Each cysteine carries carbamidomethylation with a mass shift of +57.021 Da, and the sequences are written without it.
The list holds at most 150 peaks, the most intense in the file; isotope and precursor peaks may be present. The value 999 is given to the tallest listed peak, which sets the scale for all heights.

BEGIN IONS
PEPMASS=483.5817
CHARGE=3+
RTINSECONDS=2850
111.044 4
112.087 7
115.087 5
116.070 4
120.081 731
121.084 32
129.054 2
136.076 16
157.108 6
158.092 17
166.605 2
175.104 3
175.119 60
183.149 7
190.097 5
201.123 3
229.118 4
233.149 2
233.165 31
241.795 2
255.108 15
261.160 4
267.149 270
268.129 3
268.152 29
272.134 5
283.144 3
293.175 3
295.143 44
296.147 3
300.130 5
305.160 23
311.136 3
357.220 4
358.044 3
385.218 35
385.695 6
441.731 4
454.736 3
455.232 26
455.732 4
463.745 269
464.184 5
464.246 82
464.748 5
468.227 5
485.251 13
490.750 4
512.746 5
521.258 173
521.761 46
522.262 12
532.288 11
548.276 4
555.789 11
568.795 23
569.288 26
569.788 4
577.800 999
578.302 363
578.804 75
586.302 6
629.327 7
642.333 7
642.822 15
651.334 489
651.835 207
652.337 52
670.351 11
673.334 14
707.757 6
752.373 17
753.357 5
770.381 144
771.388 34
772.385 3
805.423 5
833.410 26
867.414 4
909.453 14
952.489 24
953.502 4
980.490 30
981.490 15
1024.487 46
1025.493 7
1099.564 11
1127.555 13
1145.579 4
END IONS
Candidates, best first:
* FFIDRPSTYFR, very high, 99%
PTMs: none | Molecular formula: C70H97N17O17 | Monoisotopic mass: 1447.7248 Da | Intensity explained: 95% | Taxon: Homo sapiens | Measured neutral mass: 1447.723 Da | Residues the ladder does not order: none
Matched peaks: immonium R-NH3 = 112.087 | immonium F = 120.081 | immonium F iso1 = 121.084 | immonium Y = 136.076 | y1-H2O = 157.108 | y1-NH3 = 158.092 | y1 = 175.119 | internal ID-CO = 201.123 | internal ID = 229.118 | internal FI-CO = 233.165 | internal FI = 261.160 | a2 = 267.149 | a2 iso1 = 268.152 | internal DR = 272.134 | internal YF-CO = 283.144 | b2 = 295.143 | b2 iso1 = 296.147 | y2-NH3 = 305.160 | internal YF = 311.136 | internal IDR = 385.218 | y6^2 = 385.695 | y7-H2O^2 = 454.736 | y7-NH3^2 = 455.232 | y7-NH3^2 iso1 = 455.732 | y7^2 = 463.745 | y7^2 iso1 = 464.246 | y7^2 iso2 = 464.748 | y3-NH3 = 468.227 | y3 = 485.251 | y8-NH3^2 = 512.746 | y8^2 = 521.258 | y8^2 iso1 = 521.761 | y8^2 iso2 = 522.262 | internal FIDR = 532.288 | y9-H2O^2 = 568.795 | y9-NH3^2 = 569.288 | y9-NH3^2 iso1 = 569.788 | y9^2 = 577.800 | y9^2 iso1 = 578.302 | y9^2 iso2 = 578.804 | y4 = 586.302 | y10-H2O^2 = 642.333 | y10-NH3^2 = 642.822 | y10^2 = 651.334 | y10^2 iso1 = 651.835 | y10^2 iso2 = 652.337 | y5 = 673.334 | y6-H2O = 752.373 | y6-NH3 = 753.357 | y6 = 770.381 | y6 iso1 = 771.388 | y6 iso2 = 772.385 | y7-NH3 = 909.453 | y8-NH3 = 1024.487 | y8-NH3 iso1 = 1025.493 | b9 = 1127.555

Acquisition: Organism: Homo sapiens. Enzyme: trypsin. Method used for fragmentation: HCD.